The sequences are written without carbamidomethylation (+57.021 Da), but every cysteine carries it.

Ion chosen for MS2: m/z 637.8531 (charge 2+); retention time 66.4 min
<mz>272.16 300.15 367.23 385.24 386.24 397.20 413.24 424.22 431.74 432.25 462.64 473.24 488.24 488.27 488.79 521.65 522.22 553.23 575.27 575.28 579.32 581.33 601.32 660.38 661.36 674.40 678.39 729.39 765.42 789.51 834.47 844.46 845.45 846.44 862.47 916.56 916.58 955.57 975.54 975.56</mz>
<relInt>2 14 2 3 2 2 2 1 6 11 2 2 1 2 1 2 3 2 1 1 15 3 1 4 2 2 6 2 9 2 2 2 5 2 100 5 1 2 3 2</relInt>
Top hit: ADLLPSVFGSLR
Match confidence: strong, 90%
Mods: none | Molecular formula: C58H95N15O17 | Monoisotopic mass: 1273.7030 Da | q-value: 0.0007 | Neutral mass: 1273.692 Da
Annotated peaks: 272.16 -> a3 | 300.15 -> b3 | 385.24 -> a4 | 413.24 -> b4 | 431.74 -> y8++ | 432.25 -> y4 | 488.24 -> internal PSVFG | 488.27 -> y9++ | 575.28 -> internal PSVFGS | 579.32 -> y5 | 660.38 -> y6-H2O | 661.36 -> y6-NH3 | 678.39 -> y6 | 765.42 -> y7 | 844.46 -> y8-H2O | 845.45 -> y8-NH3 | 862.47 -> y8 | 975.54 -> y9

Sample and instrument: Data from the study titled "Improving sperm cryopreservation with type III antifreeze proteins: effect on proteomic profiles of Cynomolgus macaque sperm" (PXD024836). The sample: organism: Macaca fascicularis; material: sperm. The peptides come from proteins digested with trypsin. The spectra were recorded on timsTOF Pro.